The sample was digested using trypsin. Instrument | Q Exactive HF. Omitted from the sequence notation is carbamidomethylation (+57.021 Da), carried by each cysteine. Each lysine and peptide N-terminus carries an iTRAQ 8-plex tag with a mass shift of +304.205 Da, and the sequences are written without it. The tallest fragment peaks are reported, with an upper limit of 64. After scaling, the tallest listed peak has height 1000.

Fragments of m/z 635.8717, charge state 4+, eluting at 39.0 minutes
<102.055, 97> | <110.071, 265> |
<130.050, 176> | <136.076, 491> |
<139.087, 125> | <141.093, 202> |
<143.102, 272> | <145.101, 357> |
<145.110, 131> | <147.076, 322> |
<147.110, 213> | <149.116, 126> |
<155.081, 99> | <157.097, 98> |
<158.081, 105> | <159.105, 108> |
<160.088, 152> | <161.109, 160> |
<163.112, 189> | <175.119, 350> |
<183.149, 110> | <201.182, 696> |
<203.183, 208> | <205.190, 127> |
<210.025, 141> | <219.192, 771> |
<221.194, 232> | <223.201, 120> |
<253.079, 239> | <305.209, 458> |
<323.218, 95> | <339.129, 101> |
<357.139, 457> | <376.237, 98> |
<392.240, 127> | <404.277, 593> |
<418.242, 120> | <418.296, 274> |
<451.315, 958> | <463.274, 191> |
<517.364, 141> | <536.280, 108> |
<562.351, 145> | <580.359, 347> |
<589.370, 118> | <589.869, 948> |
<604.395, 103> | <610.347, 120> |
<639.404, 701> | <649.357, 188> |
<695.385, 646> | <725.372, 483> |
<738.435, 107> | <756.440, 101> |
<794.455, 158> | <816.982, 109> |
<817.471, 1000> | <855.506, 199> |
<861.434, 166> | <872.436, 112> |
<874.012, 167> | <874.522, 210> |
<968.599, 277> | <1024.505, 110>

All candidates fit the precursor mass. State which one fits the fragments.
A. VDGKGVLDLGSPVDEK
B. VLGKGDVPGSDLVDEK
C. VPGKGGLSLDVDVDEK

Candidate B.

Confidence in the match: 0.99
Labelled peaks: 817.471 = b11++, 451.315 = y1, 589.869 = b6++, 639.404 = b7++, 695.385 = y3, 404.277 = b1, 357.139 = internal PGSD, 580.359 = y2, 874.012 = b12++, 794.455 = y4, 562.351 = y2-H2O, 517.364 = b2, 102.055 = imm E